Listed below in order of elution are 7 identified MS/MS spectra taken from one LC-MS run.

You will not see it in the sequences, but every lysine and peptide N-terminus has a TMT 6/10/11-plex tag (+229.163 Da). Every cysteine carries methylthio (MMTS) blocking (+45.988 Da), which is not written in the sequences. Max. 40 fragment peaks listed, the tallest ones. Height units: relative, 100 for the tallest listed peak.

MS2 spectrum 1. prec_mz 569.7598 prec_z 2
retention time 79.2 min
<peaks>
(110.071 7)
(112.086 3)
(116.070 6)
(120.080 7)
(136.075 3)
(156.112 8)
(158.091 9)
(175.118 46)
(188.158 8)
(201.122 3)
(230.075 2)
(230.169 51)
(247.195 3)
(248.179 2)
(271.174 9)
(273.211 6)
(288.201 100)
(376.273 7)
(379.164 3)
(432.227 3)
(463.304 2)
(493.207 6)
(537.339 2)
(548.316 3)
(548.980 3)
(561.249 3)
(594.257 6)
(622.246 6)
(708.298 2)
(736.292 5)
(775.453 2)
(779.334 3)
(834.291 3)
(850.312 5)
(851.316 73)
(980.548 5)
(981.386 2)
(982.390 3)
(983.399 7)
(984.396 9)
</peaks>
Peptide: CNENDIR (high)
Backbone bonds with an ion: 6 of 6
Marked peaks:
<peaks>
(110.071 7) unassigned
(112.086 3) imm. R-NH3
(116.070 6) unassigned
(120.080 7) unassigned
(136.075 3) unassigned
(156.112 8) unassigned
(158.091 9) y(1)-NH3
(175.118 46) y(1)
(188.158 8) unassigned
(201.122 3) unassigned
(230.075 2) internal ND
(230.169 51) whole tag
(247.195 3) unassigned
(248.179 2) unassigned
(271.174 9) y(2)-NH3
(273.211 6) unassigned
(288.201 100) y(2)
(376.273 7) unassigned
(379.164 3) b(1)
(432.227 3) unassigned
(463.304 2) unassigned
(493.207 6) b(2)
(537.339 2) unassigned
(548.316 3) unassigned
(548.980 3) unassigned
(561.249 3) prec-NH3++
(594.257 6) a(3)
(622.246 6) b(3)
(708.298 2) a(4)
(736.292 5) b(4)
(775.453 2) unassigned
(779.334 3) unassigned
(834.291 3) b(5)-NH3
(850.312 5) unassigned
(851.316 73) b(5)
(980.548 5) unassigned
(981.386 2) unassigned
(982.390 3) unassigned
(983.399 7) unassigned
(984.396 9) unassigned
</peaks>

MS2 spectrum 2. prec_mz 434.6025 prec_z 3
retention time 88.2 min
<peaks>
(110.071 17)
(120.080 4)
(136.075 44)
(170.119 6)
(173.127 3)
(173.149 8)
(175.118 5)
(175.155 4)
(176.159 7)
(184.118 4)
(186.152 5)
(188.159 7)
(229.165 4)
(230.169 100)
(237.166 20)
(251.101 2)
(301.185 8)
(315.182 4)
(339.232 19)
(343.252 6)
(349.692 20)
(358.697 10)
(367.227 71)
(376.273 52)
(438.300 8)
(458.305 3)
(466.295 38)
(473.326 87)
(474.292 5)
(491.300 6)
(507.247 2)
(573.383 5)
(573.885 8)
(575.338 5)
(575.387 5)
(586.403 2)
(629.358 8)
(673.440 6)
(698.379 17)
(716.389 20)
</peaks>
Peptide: HVYSLPK (high)
Backbone bonds with an ion: 6 of 6
Protein's organism: Rattus norvegicus
Marked peaks:
<peaks>
(110.071 17) imm. H
(120.080 4) unassigned
(136.075 44) imm. Y
(170.119 6) unassigned
(173.127 3) unassigned
(173.149 8) unassigned
(175.118 5) unassigned
(175.155 4) unassigned
(176.159 7) unassigned
(184.118 4) b(1)++
(186.152 5) unassigned
(188.159 7) unassigned
(229.165 4) unassigned
(230.169 100) whole tag
(237.166 20) y(2)++
(251.101 2) internal YS
(301.185 8) unassigned
(315.182 4) b(3)++
(339.232 19) a(1)
(343.252 6) unassigned
(349.692 20) b(4)-H2O++
(358.697 10) b(4)++
(367.227 71) b(1)
(376.273 52) y(1)
(438.300 8) a(2)
(458.305 3) unassigned
(466.295 38) b(2)
(473.326 87) y(2)
(474.292 5) unassigned
(491.300 6) unassigned
(507.247 2) unassigned
(573.383 5) unassigned
(573.885 8) unassigned
(575.338 5) unassigned
(575.387 5) unassigned
(586.403 2) y(3)
(629.358 8) b(3)
(673.440 6) y(4)
(698.379 17) b(4)-H2O
(716.389 20) b(4)
</peaks>

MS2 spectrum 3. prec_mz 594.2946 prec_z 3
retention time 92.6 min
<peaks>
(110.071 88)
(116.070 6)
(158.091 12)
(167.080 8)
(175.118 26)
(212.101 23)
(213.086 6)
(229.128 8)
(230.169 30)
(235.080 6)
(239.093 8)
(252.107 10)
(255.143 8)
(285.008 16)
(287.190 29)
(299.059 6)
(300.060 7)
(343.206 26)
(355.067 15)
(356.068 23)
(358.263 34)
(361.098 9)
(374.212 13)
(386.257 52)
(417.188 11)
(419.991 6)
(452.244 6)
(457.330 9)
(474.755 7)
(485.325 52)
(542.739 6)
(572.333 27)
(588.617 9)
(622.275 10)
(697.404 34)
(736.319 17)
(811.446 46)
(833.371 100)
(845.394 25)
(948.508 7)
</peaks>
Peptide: GVVPDNHPNCVGAAR (high)
Backbone bonds with an ion: 10 of 14
Marked peaks:
<peaks>
(110.071 88) imm. H
(116.070 6) unassigned
(158.091 12) y(1)-NH3
(167.080 8) unassigned
(175.118 26) y(1)
(212.101 23) internal PN
(213.086 6) internal PD
(229.128 8) y(2)-NH3
(230.169 30) whole tag
(235.080 6) unassigned
(239.093 8) unassigned
(252.107 10) internal NH
(255.143 8) unassigned
(285.008 16) unassigned
(287.190 29) b(1)
(299.059 6) unassigned
(300.060 7) unassigned
(343.206 26) unassigned
(355.067 15) unassigned
(356.068 23) unassigned
(358.263 34) a(2)
(361.098 9) internal PNC
(374.212 13) y(4)
(386.257 52) b(2)
(417.188 11) y(8)++
(419.991 6) unassigned
(452.244 6) unassigned
(457.330 9) a(3)
(474.755 7) b(7)++
(485.325 52) b(3)
(542.739 6) y(10)++
(572.333 27) unassigned
(588.617 9) prec-NH3+++
(622.275 10) y(6)
(697.404 34) b(5)
(736.319 17) y(7)
(811.446 46) b(6)
(833.371 100) y(8)
(845.394 25) unassigned
(948.508 7) b(7)
</peaks>

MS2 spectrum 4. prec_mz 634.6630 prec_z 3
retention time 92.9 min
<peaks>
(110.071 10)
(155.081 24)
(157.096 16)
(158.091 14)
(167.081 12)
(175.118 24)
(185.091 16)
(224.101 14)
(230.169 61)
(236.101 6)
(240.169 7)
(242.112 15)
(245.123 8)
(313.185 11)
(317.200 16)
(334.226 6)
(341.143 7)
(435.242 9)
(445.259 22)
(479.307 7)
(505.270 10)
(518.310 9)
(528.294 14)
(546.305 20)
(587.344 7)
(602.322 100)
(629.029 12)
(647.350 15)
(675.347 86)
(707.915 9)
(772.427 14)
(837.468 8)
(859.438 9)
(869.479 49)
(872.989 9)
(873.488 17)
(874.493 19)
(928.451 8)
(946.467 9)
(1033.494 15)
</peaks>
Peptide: SQTEPSSSPGIPSGVSR (high)
Backbone bonds with an ion: 11 of 16
Protein's organism: Rattus norvegicus
Marked peaks:
<peaks>
(110.071 10) unassigned
(155.081 24) internal PG
(157.096 16) internal GV
(158.091 14) y(1)-NH3
(167.081 12) internal PS-H2O
(175.118 24) y(1)
(185.091 16) internal PS
(224.101 14) internal SPG-H2O
(230.169 61) whole tag
(236.101 6) unassigned
(240.169 7) unassigned
(242.112 15) internal SPG
(245.123 8) y(2)-NH3
(313.185 11) unassigned
(317.200 16) b(1)
(334.226 6) unassigned
(341.143 7) unassigned
(435.242 9) y(9)++
(445.259 22) b(2)
(479.307 7) unassigned
(505.270 10) y(5)
(518.310 9) a(3)
(528.294 14) b(3)-H2O
(546.305 20) b(3)
(587.344 7) unassigned
(602.322 100) y(6)
(629.029 12) unassigned
(647.350 15) a(4)
(675.347 86) b(4)
(707.915 9) unassigned
(772.427 14) y(8)
(837.468 8) unassigned
(859.438 9) b(6)
(869.479 49) y(9)
(872.989 9) unassigned
(873.488 17) unassigned
(874.493 19) unassigned
(928.451 8) b(7)-H2O
(946.467 9) b(7)
(1033.494 15) b(8)
</peaks>

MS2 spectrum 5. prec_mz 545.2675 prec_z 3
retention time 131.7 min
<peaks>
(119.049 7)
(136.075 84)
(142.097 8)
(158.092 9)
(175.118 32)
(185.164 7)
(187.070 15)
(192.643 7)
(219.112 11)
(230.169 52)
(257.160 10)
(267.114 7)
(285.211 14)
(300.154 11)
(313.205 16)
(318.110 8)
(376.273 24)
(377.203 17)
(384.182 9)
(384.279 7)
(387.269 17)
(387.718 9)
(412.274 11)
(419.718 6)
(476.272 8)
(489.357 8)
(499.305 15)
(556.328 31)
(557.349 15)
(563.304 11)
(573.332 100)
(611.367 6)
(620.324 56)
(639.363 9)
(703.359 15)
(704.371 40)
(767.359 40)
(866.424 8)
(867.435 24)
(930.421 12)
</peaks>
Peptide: M[+15.9949]VSGM[+15.9949]YMGELVR (high)
Backbone bonds with an ion: 9 of 11
Marked peaks:
<peaks>
(119.049 7) unassigned
(136.075 84) imm. Y
(142.097 8) unassigned
(158.092 9) y(1)-NH3
(175.118 32) y(1)
(185.164 7) unassigned
(187.070 15) internal GE
(192.643 7) unassigned
(219.112 11) unassigned
(230.169 52) whole tag
(257.160 10) y(2)-NH3
(267.114 7) unassigned
(285.211 14) unassigned
(300.154 11) internal GEL
(313.205 16) unassigned
(318.110 8) internal MGE
(376.273 24) unassigned
(377.203 17) b(1)
(384.182 9) unassigned
(384.279 7) unassigned
(387.269 17) y(3)
(387.718 9) unassigned
(412.274 11) b(2)-CH4SO
(419.718 6) unassigned
(476.272 8) b(2)
(489.357 8) unassigned
(499.305 15) b(3)-CH4SO
(556.328 31) b(4)-CH4SO
(557.349 15) unassigned
(563.304 11) b(3)
(573.332 100) y(5)
(611.367 6) unassigned
(620.324 56) b(4)
(639.363 9) unassigned
(703.359 15) b(5)-CH4SO
(704.371 40) y(6)
(767.359 40) b(5)
(866.424 8) b(6)-CH4SO
(867.435 24) y(7)
(930.421 12) b(6)
</peaks>

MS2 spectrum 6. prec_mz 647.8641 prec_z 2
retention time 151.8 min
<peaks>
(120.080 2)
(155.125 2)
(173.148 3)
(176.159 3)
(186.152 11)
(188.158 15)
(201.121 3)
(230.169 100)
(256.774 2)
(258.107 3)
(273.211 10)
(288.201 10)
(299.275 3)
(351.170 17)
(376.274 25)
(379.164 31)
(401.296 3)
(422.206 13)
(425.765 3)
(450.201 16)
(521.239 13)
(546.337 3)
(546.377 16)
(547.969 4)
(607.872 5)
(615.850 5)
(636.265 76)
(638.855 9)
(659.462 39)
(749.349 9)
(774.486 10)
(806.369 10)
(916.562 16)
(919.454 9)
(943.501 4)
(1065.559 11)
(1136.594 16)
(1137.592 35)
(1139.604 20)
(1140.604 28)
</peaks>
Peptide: CAADLGLK (high)
Backbone bonds with an ion: 7 of 7
Marked peaks:
<peaks>
(120.080 2) unassigned
(155.125 2) unassigned
(173.148 3) unassigned
(176.159 3) unassigned
(186.152 11) unassigned
(188.158 15) unassigned
(201.121 3) unassigned
(230.169 100) whole tag
(256.774 2) unassigned
(258.107 3) internal AAD
(273.211 10) unassigned
(288.201 10) unassigned
(299.275 3) unassigned
(351.170 17) a(1)
(376.274 25) y(1)
(379.164 31) b(1)
(401.296 3) unassigned
(422.206 13) a(2)
(425.765 3) unassigned
(450.201 16) b(2)
(521.239 13) b(3)
(546.337 3) unassigned
(546.377 16) y(3)
(547.969 4) unassigned
(607.872 5) unassigned
(615.850 5) unassigned
(636.265 76) b(4)
(638.855 9) prec-H2O++
(659.462 39) y(4)
(749.349 9) b(5)
(774.486 10) y(5)
(806.369 10) b(6)
(916.562 16) y(7)
(919.454 9) b(7)
(943.501 4) unassigned
(1065.559 11) unassigned
(1136.594 16) unassigned
(1137.592 35) unassigned
(1139.604 20) unassigned
(1140.604 28) unassigned
</peaks>

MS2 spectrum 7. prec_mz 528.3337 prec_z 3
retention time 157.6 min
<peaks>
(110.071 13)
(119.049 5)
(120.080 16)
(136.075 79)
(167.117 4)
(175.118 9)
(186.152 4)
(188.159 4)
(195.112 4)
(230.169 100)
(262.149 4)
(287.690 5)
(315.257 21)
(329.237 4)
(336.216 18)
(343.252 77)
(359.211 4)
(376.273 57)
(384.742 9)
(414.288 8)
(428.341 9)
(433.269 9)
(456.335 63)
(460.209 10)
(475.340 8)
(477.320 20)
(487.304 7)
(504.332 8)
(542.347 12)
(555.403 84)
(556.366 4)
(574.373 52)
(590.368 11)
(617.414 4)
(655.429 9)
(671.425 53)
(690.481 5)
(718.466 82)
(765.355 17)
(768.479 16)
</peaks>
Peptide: LIVYPPPPTK (high)
Backbone bonds with an ion: 9 of 9
Marked peaks:
<peaks>
(110.071 13) unassigned
(119.049 5) unassigned
(120.080 16) unassigned
(136.075 79) imm. Y
(167.117 4) internal PP-CO
(175.118 9) unassigned
(186.152 4) unassigned
(188.159 4) unassigned
(195.112 4) internal PP
(230.169 100) whole tag
(262.149 4) unassigned
(287.690 5) y(3)++
(315.257 21) a(1)
(329.237 4) unassigned
(336.216 18) y(4)++
(343.252 77) b(1)
(359.211 4) unassigned
(376.273 57) y(1)
(384.742 9) y(5)++
(414.288 8) unassigned
(428.341 9) a(2)
(433.269 9) y(6)++
(456.335 63) b(2)
(460.209 10) unassigned
(475.340 8) unassigned
(477.320 20) y(2)
(487.304 7) unassigned
(504.332 8) unassigned
(542.347 12) unassigned
(555.403 84) b(3)
(556.366 4) y(3)-H2O
(574.373 52) y(3)
(590.368 11) unassigned
(617.414 4) unassigned
(655.429 9) unassigned
(671.425 53) y(4)
(690.481 5) unassigned
(718.466 82) b(4)
(765.355 17) unassigned
(768.479 16) y(5)
</peaks>

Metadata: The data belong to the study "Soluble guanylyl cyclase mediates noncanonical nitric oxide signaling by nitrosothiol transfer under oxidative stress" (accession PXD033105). Species listed for the study: Mus musculus and Rattus norvegicus. Proteolysis was carried out with trypsin. MS used: Q Exactive HF.